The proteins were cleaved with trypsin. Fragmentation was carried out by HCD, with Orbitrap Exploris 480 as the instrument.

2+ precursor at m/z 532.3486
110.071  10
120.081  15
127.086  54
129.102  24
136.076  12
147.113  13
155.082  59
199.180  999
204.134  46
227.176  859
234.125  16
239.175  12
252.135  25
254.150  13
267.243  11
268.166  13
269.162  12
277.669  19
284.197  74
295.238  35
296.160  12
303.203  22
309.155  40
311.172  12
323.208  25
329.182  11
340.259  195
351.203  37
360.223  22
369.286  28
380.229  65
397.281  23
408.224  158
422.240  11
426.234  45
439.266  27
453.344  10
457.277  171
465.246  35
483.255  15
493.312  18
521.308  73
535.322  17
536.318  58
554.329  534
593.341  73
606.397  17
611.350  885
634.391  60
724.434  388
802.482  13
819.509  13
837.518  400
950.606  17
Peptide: LILLGPPGVGK
Chance of being right: 0.99
Alternative assignments: none in contention
Mods: none
Calculated mass: 1062.6801 Da
Mass error: +2.4 ppm
Cleavages seen: 10 of 10
Residues whose order the peaks leave open: none
Peaks accounted for: 147.113 -> y1, 204.134 -> y2, 303.203 -> y3, 360.223 -> y4, 457.277 -> y5, 554.329 -> y6, 277.669 -> y6^2+, 611.350 -> y7, 724.434 -> y8, 837.518 -> y9, 950.606 -> y10, 227.176 -> b2, 340.259 -> b3, 453.344 -> b4, 129.102 -> y1-18, 199.180 -> a2, 127.086 -> internal GP-28, 155.082 -> internal GP, 252.135 -> internal GPP, 254.150 -> internal PGV, 268.166 -> internal LGP, 284.197 -> internal LLG, 309.155 -> internal GPPG, 311.172 -> internal PGVG, 351.203 -> internal PPGV, 397.281 -> internal ILLG, 408.224 -> internal PPGVG